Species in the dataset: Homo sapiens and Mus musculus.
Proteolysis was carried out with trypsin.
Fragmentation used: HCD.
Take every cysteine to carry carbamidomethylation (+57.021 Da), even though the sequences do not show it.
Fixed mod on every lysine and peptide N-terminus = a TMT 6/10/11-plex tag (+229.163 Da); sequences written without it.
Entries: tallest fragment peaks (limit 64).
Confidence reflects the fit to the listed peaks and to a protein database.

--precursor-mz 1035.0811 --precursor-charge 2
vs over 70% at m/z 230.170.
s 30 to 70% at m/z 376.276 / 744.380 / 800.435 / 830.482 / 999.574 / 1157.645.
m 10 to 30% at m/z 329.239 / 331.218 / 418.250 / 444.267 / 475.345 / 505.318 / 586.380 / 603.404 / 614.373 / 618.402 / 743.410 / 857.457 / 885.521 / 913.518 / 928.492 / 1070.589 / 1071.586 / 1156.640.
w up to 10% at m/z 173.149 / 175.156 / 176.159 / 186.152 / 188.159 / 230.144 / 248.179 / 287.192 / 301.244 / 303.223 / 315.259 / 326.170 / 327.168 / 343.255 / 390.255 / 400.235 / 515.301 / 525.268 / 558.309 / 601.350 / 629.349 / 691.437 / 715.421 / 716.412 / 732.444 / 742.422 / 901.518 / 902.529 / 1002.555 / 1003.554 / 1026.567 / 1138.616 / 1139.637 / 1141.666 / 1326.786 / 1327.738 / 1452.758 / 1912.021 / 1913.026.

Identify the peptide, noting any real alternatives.
TSPVEGLPGTAPDLEK
Probability: 99%
Could also be: n/a

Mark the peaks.
376.276 -> y1, 505.318 -> y2, 618.402 -> y3, 830.482 -> y5, 901.518 -> y6, 1156.640 -> y9, 331.218 -> b1, 418.250 -> b2, 515.301 -> b3, 614.373 -> b4, 743.410 -> b5, 800.435 -> b6, 913.518 -> b7, 715.421 -> y4-H2O, 400.235 -> b2-H2O, 303.223 -> a1, 390.255 -> a2, 586.380 -> a4, 885.521 -> a7, 1026.567 -> prec-NH3^2+, 326.170 -> int(PVE), 327.168 -> int(PGTA), 230.170 -> whole tag, 902.529 -> y6 iso1

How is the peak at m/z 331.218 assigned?
That's b1 at m/z 331.218, in other words the first residue (T), charge 1+.

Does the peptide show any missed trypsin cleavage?
No, none.

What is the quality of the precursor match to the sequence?
The error is +0.9 ppm relative to the theoretical m/z of 1035.0802.